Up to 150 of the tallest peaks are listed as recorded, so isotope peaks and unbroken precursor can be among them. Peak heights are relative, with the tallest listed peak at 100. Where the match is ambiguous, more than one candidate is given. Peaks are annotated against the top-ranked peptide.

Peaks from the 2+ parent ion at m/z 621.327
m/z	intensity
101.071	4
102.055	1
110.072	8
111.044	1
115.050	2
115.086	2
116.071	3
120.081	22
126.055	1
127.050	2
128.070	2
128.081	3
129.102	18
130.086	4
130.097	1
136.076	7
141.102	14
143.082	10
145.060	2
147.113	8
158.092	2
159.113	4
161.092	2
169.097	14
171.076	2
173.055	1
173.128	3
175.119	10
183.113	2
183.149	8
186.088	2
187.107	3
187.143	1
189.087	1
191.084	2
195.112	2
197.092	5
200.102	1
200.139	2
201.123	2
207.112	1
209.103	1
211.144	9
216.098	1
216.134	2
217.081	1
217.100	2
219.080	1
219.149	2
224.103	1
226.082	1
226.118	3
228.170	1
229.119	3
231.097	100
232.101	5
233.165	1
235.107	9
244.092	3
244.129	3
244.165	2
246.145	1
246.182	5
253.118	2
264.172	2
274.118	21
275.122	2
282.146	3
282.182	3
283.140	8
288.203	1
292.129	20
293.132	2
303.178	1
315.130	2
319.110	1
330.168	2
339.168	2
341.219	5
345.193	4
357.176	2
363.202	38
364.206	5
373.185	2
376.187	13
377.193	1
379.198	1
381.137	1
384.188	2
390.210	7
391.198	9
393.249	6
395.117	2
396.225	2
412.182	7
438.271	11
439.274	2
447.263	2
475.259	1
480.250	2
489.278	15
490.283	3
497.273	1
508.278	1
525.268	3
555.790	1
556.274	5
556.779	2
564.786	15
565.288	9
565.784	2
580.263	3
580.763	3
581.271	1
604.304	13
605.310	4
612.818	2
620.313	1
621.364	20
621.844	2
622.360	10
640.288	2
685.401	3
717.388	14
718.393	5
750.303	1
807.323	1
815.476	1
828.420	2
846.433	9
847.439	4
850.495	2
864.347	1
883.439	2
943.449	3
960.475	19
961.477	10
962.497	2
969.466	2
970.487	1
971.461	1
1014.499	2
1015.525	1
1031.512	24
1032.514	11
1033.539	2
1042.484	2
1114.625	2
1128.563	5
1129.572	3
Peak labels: y1 +R at 175.119; y2 +Q at 303.178; y3 +S at 390.210; y4 +V at 489.278; y5 +D at 604.304; y6 +L at 717.388; y7 +E at 846.433; y8 +N at 960.475; y9 +A at 1031.512; y10 +P at 1128.563; y10^2 at 564.786; b2 +LP at 211.144; b3 +A at 282.182; b4 +N at 396.225; b5 +E at 525.268; y1-17 at 158.092; y3-17 at 373.185; y7-18 at 828.420; y8-17 at 943.449; y10-17^2 at 556.274; b3-18 at 264.172; b4-17 at 379.198; a2 at 183.149; a5 at 497.273; precursor-17^2 at 612.818; internal PAN at 283.140; internal ANE at 315.130; internal NEL-18 at 339.168; internal NEL at 357.176; internal PANE at 412.182; Q immonium at 101.071; E immonium at 102.055; y4+i at 490.283; y10-17^2+i at 556.779; y10^2+i at 565.288; y10^2+2i at 565.784; y5+i at 605.310; y6+i at 718.393; y7+i at 847.439; y8+i at 961.477; y9+i at 1032.514; y10+i at 1129.572
Likeliest peptide: LPANELDVSQR
Posterior probability: 0.99
PTMs: none; Calculated mass: 1240.6412 Da; Intensity explained: 32%; Backbone bonds with an ion: 10 of 10; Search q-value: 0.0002; Species: Drosophila melanogaster; Residues whose order the peaks leave open: none

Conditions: Source organism: Drosophila melanogaster. The peptides come from proteins digested with trypsin. Peptides were fragmented with HCD and the spectra were recorded on Q Exactive.